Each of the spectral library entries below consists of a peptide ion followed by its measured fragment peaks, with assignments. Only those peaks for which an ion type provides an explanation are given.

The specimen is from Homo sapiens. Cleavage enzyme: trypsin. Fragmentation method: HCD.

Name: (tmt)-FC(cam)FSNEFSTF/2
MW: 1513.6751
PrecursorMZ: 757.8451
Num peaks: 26
120.081 100 imm F
161.092 8 internal ST-CO
166.086 23 y1
171.076 6 internal ST-H2O
189.087 8 internal ST
226.082 4 internal NE-H2O
230.170 23 cleaved tag
244.093 5 internal NE
249.123 7 y2-H2O
267.134 13 y2
349.243 5 a1
377.239 14 b1
509.275 7 a2
537.269 35 b2
656.343 12 a3
684.338 27 b3
743.374 5 a4
753.360 8 b4-H2O
771.370 27 b4
857.419 10 a5
867.402 5 b5-H2O
885.413 43 b5
986.461 27 a6
1014.455 42 b6
1133.527 5 a7
1161.525 4 b7
Reliability: 99%

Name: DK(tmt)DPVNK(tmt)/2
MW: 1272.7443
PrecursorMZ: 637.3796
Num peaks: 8
230.170 100 cleaved tag
376.274 19 y1
473.292 33 b2
490.319 20 y2
588.319 40 b3
686.439 40 y4
756.441 4 a5
784.442 5 b5
Reliability: 90%